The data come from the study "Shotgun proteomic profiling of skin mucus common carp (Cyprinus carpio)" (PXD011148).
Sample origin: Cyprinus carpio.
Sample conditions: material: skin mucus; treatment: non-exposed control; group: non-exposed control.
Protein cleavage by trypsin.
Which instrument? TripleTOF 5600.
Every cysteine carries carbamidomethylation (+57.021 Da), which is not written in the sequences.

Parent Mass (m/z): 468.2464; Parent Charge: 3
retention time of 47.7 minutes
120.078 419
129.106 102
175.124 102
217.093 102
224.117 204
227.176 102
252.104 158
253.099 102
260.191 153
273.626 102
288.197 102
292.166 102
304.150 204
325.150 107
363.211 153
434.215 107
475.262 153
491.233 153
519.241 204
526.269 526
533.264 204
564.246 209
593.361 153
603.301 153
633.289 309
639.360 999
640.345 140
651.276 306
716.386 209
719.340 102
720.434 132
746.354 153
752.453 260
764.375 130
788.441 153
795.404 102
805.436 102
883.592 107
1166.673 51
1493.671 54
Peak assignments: F immonium at 120.078 | b4-NH3++ at 217.093 | a2+ at 224.117 | b2+ at 252.104 | b5-H2O++ at 273.626 | y4+ at 526.269 | b5+ at 564.246 | y5+ at 639.360 | b6+ at 651.276 | b7-H2O+ at 746.354 | y6+ at 752.453 | b7+ at 764.375
Rank 1: HNPTNSILFFGR
P(correct): 90%
Other candidates: -
Modifications: none | Precursor error: +1.5 ppm | Share of listed intensity explained: 48% | Bonds covered: 5 of 11 | Observed mass: 1401.717 Da | Residues the ladder does not order: H1-N2, P3-N5, F9-R12